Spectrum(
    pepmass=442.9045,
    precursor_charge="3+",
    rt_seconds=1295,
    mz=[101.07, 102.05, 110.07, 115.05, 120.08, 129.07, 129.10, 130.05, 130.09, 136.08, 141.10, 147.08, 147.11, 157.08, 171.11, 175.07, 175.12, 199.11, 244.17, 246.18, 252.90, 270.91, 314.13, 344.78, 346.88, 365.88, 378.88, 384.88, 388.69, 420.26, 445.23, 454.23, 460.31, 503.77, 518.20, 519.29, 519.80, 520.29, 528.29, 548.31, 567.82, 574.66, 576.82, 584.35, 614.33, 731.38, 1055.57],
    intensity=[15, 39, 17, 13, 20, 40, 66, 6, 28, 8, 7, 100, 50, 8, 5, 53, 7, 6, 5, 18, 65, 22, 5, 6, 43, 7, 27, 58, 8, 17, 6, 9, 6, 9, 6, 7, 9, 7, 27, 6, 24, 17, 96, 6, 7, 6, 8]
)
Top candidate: SSPTDK(+114.04)HTLVK - secure, 99%
Calculated monoisotopic mass: 1325.6939 Da | Precursor error: -1.7 ppm | Observed mass: 1325.692 Da
Annotated peaks:
147.08,a2
576.82,y9 2+
129.10,y1-H2O
384.88,y9 3+
175.07,b2
147.11,y1
130.09,y1-NH3
528.29,y8 2+
567.82,y9-H2O 2+
246.18,y2
420.26,y6 2+
110.07,Imm-H
519.80,y8-H2O 2+ isotope
1055.57,y8
519.29,y8-H2O 2+
199.11,internal PT
460.31,y4
171.11,internal PT-CO
314.13,internal PTD

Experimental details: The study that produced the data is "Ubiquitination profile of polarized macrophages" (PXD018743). Species of origin: Mus musculus. The study profiles protein ubiquitination in mouse macrophages polarized by different stimuli. Macrophages treated with PBS (control), LPS (pro-inflammatory) or IL-4 (alternative stimulation) were subjected to ubiquitin-remnant (K-ε-GG) peptide enrichment and label-free LC-MS/MS, one run per condition. Digested with trypsin. Data were collected with HCD fragmentation on Q Exactive.